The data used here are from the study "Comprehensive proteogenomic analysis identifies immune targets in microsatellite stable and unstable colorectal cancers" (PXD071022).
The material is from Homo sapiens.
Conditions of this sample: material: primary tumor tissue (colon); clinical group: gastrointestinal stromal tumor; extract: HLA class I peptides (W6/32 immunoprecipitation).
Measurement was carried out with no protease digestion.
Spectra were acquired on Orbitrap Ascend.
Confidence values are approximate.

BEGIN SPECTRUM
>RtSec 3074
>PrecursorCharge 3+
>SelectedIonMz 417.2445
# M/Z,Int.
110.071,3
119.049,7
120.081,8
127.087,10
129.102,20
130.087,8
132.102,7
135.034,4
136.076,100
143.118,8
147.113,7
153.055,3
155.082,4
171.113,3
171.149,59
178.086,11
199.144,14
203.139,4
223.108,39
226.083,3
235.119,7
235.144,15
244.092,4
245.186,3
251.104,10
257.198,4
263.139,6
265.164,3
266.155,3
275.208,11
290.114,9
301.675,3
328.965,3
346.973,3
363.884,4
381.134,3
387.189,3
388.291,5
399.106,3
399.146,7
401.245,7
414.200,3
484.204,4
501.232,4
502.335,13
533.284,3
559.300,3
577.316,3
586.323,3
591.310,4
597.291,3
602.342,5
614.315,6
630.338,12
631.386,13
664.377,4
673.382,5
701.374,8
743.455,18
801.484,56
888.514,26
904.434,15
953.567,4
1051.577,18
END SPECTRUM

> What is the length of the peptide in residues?
Peptide length = 11 residues.

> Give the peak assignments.
129.10 -> y(1)-H2O, 130.09 -> y(1)-NH3, 136.08 -> imm Y, 143.12 -> int(GL-CO), 147.11 -> y(1), 171.11 -> int(GL), 171.15 -> a(2), 199.14 -> b(2), 223.11 -> int(YS-CO), 226.08 -> int(EN-H2O), 235.14 -> int(VY-CO), 244.09 -> int(EN), 251.10 -> int(YS), 257.20 -> y(2)-H2O, 263.14 -> int(VY), 275.21 -> y(2), 387.19 -> int(SGLE), 388.29 -> y(3), 401.25 -> y(7)^2, 414.20 -> int(GLEN), 502.34 -> y(4), 801.48 -> y(7), 888.51 -> y(8), 1051.58 -> y(9)

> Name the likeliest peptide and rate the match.
VVYSGLENIKK
Match confidence: 99%
Next best: none

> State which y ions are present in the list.
y1, y2, y3, y4, y7, y8 and y9.